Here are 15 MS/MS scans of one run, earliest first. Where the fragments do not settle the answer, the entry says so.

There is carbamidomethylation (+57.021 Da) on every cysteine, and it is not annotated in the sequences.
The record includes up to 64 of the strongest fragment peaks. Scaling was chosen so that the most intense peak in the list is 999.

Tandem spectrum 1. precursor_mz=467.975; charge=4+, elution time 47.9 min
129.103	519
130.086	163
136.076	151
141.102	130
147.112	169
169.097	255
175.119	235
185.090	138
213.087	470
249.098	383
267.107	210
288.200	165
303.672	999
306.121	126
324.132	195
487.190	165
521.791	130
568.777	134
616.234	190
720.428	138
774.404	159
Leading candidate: EHGYEPDPAVHEIFTK, 0.90
PTMs: none; Cleavages seen: 6 of 15; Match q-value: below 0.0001; Source protein: Formate acetyltransferase (pfl, Q59934)
Identified fragments:
y_1-H2O: 129.103
b_2-H2O: 249.098
b_2: 267.107
b_3: 324.132
b_5: 616.234
y_1: 147.112
b_4: 487.190
y_1-NH3: 130.086
y_6: 774.404
Imm-Y: 136.076
b_3-H2O: 306.121

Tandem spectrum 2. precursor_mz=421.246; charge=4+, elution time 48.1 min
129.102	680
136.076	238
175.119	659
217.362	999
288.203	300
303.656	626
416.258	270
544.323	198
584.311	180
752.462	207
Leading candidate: VSVKIPAGVETGQQIR, 0.90
PTMs: none; Cleavages seen: 5 of 15; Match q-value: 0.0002; Source protein: Chaperone protein DnaJ (dnaJ, Q8DWH2)
Identified fragments:
y_1: 175.119
y_2: 288.203
y_3: 416.258
b_8: 752.462
y_4: 544.323
y_5-NH3: 584.311

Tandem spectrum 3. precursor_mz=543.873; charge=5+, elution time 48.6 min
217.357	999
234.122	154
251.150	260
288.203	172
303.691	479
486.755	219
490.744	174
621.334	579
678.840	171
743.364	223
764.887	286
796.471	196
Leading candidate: IHGQKDETAIHEIEENREYYLK, 0.60
Identified fragments:
b_2: 251.150
y_11^2: 743.364
b_9^2: 490.744
y_10^2: 678.840

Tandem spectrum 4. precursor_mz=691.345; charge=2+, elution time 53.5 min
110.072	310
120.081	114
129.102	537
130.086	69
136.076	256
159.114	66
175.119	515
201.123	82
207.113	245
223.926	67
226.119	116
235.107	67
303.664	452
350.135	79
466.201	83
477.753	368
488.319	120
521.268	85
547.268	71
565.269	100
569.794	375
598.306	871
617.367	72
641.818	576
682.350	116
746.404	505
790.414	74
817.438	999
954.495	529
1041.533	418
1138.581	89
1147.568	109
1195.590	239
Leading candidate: SFDLEKENLMR, 0.90
PTMs: none; Cleavages seen: 4 of 10; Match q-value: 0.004; Source protein: Insulinase family protein (IGS65_007540, A0AAX1K1J2)
Identified fragments:
y_1: 175.119
a_2: 207.113
precursor-H2O^2: 682.350
Imm-F: 120.081
y_9: 1147.568
b_3: 350.135
y_6: 790.414
b_2: 235.107

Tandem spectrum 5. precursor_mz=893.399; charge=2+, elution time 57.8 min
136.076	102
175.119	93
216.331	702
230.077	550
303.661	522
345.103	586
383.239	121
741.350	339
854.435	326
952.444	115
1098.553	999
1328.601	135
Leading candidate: NDDLDDPFINDEHVK, 0.99
PTMs: none; Cleavages seen: 7 of 14; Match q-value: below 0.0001; Source protein: Phosphoribosylaminoimidazole-succinocarboxamide synthase (purC, Q8DWL6)
Identified fragments:
y_9: 1098.553
b_3: 345.103
b_2: 230.077
y_6: 741.350
y_7: 854.435
y_11: 1328.601
y_3: 383.239

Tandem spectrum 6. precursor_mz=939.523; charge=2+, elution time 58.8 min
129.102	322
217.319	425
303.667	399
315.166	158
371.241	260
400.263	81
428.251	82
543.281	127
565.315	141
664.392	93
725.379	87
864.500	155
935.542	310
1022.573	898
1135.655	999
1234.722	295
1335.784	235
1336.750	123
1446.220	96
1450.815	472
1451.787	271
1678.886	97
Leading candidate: AKDIDTVISASIVGHPVR, 0.99
PTMs: none; Cleavages seen: 12 of 17; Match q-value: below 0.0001; Source protein: Probable nitronate monooxygenase (fabK, A0AAX1K2D7)
Identified fragments:
y_11: 1135.655
y_10: 1022.573
y_14: 1450.815
y_9: 935.542
y_12: 1234.722
y_3: 371.241
y_13: 1335.784
b_3: 315.166
y_8: 864.500
y_5: 565.315
b_5: 543.281
y_16: 1678.886
y_6: 664.392
b_7-H2O: 725.379
b_4: 428.251

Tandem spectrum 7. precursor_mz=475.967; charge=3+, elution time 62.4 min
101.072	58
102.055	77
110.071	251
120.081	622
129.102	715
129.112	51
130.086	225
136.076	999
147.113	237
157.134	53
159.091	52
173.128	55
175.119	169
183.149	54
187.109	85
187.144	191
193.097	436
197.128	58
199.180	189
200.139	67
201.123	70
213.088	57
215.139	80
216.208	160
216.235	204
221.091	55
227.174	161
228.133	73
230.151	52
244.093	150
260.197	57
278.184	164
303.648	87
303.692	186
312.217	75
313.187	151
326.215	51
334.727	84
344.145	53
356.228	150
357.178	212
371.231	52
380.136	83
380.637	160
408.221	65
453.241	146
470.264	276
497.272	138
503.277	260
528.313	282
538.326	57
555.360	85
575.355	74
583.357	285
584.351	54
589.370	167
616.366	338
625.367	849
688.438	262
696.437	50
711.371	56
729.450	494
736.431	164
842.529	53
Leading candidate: TKVIFVIPPVNAK, 0.95
PTMs: none; Cleavages seen: 6 of 12; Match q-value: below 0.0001
Identified fragments:
y_6: 625.367
y_1-H2O: 129.102
Imm-F: 120.081
y_5: 528.313
b_6: 688.438
y_1: 147.113
y_1-NH3: 130.086
b_5: 589.370
y_6^2: 313.187
y_2-NH3: 201.123
y_2-H2O: 200.139
int(PPVN): 408.221
b_2: 230.151
Further peaks fit a co-eluting peptide: INKNIILLDQLK (3+), giving b_2 228.133, y_2 260.197, b_3 356.228, b_5 583.357, y_5 616.366, b_6 696.437, y_6 729.450, y_7 842.529

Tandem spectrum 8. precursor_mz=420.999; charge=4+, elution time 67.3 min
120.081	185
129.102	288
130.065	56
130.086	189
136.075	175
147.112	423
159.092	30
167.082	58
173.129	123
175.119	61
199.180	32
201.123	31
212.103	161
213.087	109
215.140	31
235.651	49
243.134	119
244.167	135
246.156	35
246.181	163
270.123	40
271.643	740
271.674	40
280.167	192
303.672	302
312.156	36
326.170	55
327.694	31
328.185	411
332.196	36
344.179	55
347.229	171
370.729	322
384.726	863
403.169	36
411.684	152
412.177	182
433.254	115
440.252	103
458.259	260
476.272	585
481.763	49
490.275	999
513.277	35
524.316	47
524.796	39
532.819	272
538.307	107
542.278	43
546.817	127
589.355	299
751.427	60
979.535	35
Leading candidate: RRNDLIPNLLETVK, 0.99
PTMs: none; Cleavages seen: 10 of 13; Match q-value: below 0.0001; Source protein: LemA family protein (lemA, Q93D94)
Identified fragments:
b_8^2: 490.275
b_6^2: 384.726
b_4^2: 271.643
y_4: 476.272
y_1: 147.112
b_5^2: 328.185
y_5: 589.355
y_1-H2O: 129.102
y_4-H2O: 458.259
y_1-NH3: 130.086
y_3: 347.229
y_2: 246.181
int(PN): 212.103
b_9^2: 546.817
int(TV-CO): 173.129
int(LE): 243.134
b_7^2: 433.254
b_9-NH3^2: 538.307
b_6-NH3: 751.427
int(LET): 344.179
int(LET-H2O): 326.170
b_8-NH3^2: 481.763
b_4: 542.278
b_8: 979.535
int(TV): 201.123
int(LE-CO): 215.140

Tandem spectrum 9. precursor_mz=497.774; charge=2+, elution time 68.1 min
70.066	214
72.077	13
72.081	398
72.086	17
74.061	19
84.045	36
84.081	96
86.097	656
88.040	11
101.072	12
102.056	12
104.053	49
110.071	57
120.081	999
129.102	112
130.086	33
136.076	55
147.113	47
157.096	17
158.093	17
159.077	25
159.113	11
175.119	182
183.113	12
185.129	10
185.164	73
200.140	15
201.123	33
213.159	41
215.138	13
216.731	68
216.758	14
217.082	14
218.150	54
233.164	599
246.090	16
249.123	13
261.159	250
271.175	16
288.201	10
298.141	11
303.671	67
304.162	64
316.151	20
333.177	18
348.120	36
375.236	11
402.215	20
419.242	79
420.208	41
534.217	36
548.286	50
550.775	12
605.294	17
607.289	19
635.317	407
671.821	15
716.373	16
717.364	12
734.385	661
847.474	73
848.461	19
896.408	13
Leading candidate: FLVSEMIR, 0.99
PTMs: none; Cleavages seen: 7 of 7; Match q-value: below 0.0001; Source protein: GTPase Era (era, P37214)
Identified fragments:
Imm-F: 120.081
y_6: 734.385
Imm-L/I: 86.097
a_2: 233.164
y_5: 635.317
Imm-V: 72.081
b_2: 261.159
y_1: 175.119
y_3: 419.242
y_7: 847.474
int(LV-CO): 185.164
y_4: 548.286
Imm-M: 104.053
int(LV): 213.159
int(SEM): 348.120
Imm-E-H2O: 84.045
y_3-NH3: 402.215
int(VSE): 316.151
y_1-NH3: 158.093
y_2-NH3: 271.175
y_6-H2O: 716.373
int(SE): 217.082
y_6-NH3: 717.364
Imm-E: 102.056
int(VSE-H2O): 298.141
y_2: 288.201

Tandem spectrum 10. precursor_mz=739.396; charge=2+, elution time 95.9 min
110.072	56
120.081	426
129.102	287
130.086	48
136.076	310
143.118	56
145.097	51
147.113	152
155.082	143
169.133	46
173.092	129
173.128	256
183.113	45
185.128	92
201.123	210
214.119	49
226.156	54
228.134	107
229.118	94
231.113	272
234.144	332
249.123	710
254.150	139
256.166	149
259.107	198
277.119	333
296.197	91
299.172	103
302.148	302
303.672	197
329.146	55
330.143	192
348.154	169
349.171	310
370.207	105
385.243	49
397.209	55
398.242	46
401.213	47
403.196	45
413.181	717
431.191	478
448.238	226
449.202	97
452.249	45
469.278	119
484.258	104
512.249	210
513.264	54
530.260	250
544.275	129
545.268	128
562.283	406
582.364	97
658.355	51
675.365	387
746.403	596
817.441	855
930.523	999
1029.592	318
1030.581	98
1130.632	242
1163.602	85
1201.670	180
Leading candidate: EFATVLAALNVDSK, 0.99
PTMs: none; Cleavages seen: 12 of 13; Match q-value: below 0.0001; Source protein: Large ribosomal subunit protein uL4 (rplD, A0AAX1K1J5)
Identified fragments:
y_9: 930.523
y_8: 817.441
a_2: 249.123
y_7: 746.403
b_4-H2O: 431.191
Imm-F: 120.081
y_5: 562.283
y_6: 675.365
b_2: 277.119
y_2: 234.144
y_10: 1029.592
y_3: 349.171
y_1-H2O: 129.102
int(TV-CO): 173.128
b_5-H2O: 530.260
y_11: 1130.632
y_4: 448.238
int(TV): 201.123
b_2-H2O: 259.107
b_3-H2O: 330.143
y_12: 1201.670
b_3: 348.154
y_1: 147.113
int(LAA): 256.166
int(AT-H2O): 155.082
int(AT): 173.092
y_5-H2O: 544.275
int(LN): 228.134
int(AALN): 370.207
int(ALN): 299.172
b_4: 449.202
int(LA): 185.128
int(NVD): 329.146
int(AT-CO): 145.097
int(NV): 214.119
int(ATVL): 385.243
y_1-NH3: 130.086
int(TV-H2O): 183.113

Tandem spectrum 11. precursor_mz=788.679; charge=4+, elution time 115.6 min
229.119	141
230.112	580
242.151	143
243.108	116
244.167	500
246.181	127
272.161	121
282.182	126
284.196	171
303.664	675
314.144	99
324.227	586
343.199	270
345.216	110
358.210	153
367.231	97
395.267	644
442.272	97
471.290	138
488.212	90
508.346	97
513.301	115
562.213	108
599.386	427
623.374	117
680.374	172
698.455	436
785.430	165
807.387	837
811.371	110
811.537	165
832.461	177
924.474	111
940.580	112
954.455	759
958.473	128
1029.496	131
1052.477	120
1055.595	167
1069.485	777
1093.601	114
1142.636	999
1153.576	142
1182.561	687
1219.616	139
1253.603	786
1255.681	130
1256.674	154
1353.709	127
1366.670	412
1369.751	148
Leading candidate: LGITQIVVTHDMQFAQNISDEIVKINPK, 0.90
PTMs: none; Cleavages seen: 11 of 27; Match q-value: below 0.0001; Source protein: Amino acid ABC transporter ATP-binding protein (IGS65_002405, A0AAX1K3Q5)
Identified fragments:
y_10: 1142.636
y_2: 244.167
y_6: 698.455
y_5: 599.386
int(ITQ): 343.199
b_3: 284.196
y_7: 811.537
y_3: 358.210
y_12: 1369.751
y_4: 471.290
int(GIT): 272.161
b_5: 513.301
y_8: 940.580
int(AQN): 314.144
b_4-H2O: 367.231

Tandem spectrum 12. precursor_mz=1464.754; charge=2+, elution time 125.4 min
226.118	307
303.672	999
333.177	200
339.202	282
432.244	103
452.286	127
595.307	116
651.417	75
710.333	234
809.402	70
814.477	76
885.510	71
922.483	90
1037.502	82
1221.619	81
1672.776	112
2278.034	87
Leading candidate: KAPQILYAGNSISSNYLADLVDYVADK, 0.90
PTMs: none; Cleavages seen: 12 of 26; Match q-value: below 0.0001; Source protein: Glucose-6-phosphate isomerase (pgi, Q9X670)
Identified fragments:
int(PQ): 226.118
int(PQI): 339.202
y_6: 710.333
y_3: 333.177
int(PQIL): 452.286
y_5: 595.307
y_15: 1672.776
y_4: 432.244
y_8: 922.483
y_9: 1037.502
y_11: 1221.619
b_7: 814.477
b_6: 651.417
b_8: 885.510
y_7: 809.402

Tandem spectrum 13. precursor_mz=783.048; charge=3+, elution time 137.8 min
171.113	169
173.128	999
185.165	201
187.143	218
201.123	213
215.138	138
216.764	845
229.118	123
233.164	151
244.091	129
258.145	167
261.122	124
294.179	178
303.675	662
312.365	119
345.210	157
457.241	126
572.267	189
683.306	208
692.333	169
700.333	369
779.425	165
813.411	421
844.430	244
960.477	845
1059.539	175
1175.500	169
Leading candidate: AEQGLAM(+15.99)EVDDLVFIQDYFK, 0.90
PTMs: oxidation on M7; Cleavages seen: 7 of 19; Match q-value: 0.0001; Source protein: Phosphoribosylformylglycinamidine synthase (IGS65_007835, A0AAX1K1G7)
Identified fragments:
y_7: 960.477
y_6: 813.411
y_5: 700.333
y_5-NH3: 683.306
y_4: 572.267
y_2: 294.179
y_8: 1059.539
y_3: 457.241

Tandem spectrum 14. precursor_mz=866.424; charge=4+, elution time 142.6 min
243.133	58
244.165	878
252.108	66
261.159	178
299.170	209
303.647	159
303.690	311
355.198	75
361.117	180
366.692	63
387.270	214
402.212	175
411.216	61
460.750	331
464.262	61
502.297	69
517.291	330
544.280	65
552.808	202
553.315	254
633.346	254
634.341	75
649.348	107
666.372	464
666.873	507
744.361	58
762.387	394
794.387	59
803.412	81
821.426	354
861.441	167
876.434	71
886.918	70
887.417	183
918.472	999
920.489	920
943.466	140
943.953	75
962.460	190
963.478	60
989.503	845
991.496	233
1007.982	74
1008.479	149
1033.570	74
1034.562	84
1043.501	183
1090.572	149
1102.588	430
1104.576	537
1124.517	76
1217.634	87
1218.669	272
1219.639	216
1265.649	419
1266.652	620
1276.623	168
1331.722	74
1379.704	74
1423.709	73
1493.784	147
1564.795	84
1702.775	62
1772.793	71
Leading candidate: LFTEAKGEVELCAEIADYFADKAEEFLEPK, 0.90
PTMs: only the fixed ones; Cleavages seen: 11 of 29; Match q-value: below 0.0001; Source protein: NAD-dependent succinate-semialdehyde dehydrogenase (IGS65_007430, A0AAX1K196)
Identified fragments:
y_2: 244.165
y_18^2: 1043.501
int(CAE): 361.117
b_2: 261.159
y_11: 1276.623
y_17^2 M+1: 1008.479
y_9: 1090.572
y_16^2: 943.466
b_11: 1217.634
y_3-H2O: 355.198
y_17^2: 1007.982
y_12: 1423.709
b_8: 876.434
y_15^2: 886.918
b_5-H2O: 544.280
Further peaks fit a co-eluting peptide: HNVLNATAVIANLYIAGVEMDLVR (3+), giving b_2 252.108, y_3 387.270, b_4 464.262, y_4 502.297, b_8 821.426, y_8 918.472, b_9 920.489, y_9 989.503, b_10 1033.570, y_10 1102.588, y_11 1265.649

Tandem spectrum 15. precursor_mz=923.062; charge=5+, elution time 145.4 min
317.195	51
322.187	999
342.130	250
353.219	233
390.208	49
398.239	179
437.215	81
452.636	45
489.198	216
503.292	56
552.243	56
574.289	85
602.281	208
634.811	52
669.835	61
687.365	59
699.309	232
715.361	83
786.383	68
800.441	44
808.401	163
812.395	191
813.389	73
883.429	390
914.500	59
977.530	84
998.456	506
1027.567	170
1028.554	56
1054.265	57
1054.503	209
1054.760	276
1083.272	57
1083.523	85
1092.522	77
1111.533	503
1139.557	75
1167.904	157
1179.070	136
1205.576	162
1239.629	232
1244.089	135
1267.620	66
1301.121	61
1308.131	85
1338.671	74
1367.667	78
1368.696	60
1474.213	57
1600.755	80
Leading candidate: ANVLPDEFLLSHSLQAFDKEGNLNDLDTFQKLDAIFDDFR, 0.90
PTMs: none; Cleavages seen: 14 of 39; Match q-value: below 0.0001; Source protein: NAD(P)H-dependent oxidoreductase (IGS65_002800, A0AAX1K3X4)
Identified fragments:
y_2: 322.187
y_8: 998.456
y_9: 1111.533
y_7: 883.429
int(PDE): 342.130
y_10: 1239.629
y_5: 699.309
int(PDEF): 489.198
int(PDEFL): 602.281
y_6: 812.395
b_4: 398.239
y_13^2: 808.401
y_20^2: 1179.070
int(PDEFLL): 715.361
y_3: 437.215
y_28^3: 1092.522
y_20^3: 786.383
y_25^2: 1474.213
y_4: 552.243

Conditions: Origin (species): Streptococcus mutans serotype C. The sample: material: cytoplasmic membrane; medium: Terleckyj defined medium; genotype: wild type. Digestion was done with trypsin. What were the spectra measured on? Q Exactive HF.